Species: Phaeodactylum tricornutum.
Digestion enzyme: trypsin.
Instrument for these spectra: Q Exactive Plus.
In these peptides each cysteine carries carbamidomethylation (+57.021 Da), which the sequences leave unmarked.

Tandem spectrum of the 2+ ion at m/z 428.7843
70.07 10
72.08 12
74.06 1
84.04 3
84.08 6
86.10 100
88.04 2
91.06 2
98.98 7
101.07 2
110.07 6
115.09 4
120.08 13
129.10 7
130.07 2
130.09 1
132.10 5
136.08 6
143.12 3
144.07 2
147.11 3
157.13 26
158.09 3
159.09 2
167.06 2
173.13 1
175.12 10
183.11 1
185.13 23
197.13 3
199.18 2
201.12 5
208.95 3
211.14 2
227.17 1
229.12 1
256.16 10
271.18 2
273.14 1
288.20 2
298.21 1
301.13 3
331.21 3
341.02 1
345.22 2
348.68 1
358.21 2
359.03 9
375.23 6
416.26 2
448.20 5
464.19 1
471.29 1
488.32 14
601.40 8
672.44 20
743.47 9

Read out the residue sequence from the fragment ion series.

A neutral mass of 855.554 Da follows from the precursor at m/z 428.7843 with charge 2+.

Reading from the C-terminal end, the y series starts at water plus a proton (19.018):
y1 175.12: +156.10 = R
y2 288.20: +113.08 = L/I
y3 375.23: +87.03 = S
y4 488.32: +113.09 = L/I
y5 601.40: +113.08 = L/I
y6 672.44: +71.04 = A
y7 743.47: +71.03 = A
From the end of the y ladder to the whole peptide (MH+): 113.09 = L/I

b series, reading in from the N-terminus, initial value a proton (1.007):
b2 185.13: +184.12 = possibly A + L/I (order not shown)
b3 256.16: +71.03 = A

For the matched peptide, LAALLSLR, the calculated mass is 855.554 Da. These steps cannot tell L from I.

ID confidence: 0.99
Marked peaks: 175.12 = y1+, 288.20 = y2+, 375.23 = y3+, 488.32 = y4+, 601.40 = y5+, 672.44 = y6+, 743.47 = y7+, 185.13 = b2+, 256.16 = b3+, 158.09 = y1-NH3+, 271.18 = y2-NH3+, 358.21 = y3-NH3+, 471.29 = y4-NH3+, 157.13 = a2+, 173.13 = int(LS-CO), 183.11 = int(LS-H2O), 199.18 = int(LL-CO), 201.12 = int(LS), 227.17 = int(LL), 298.21 = int(ALL), 86.10 = immonium L/I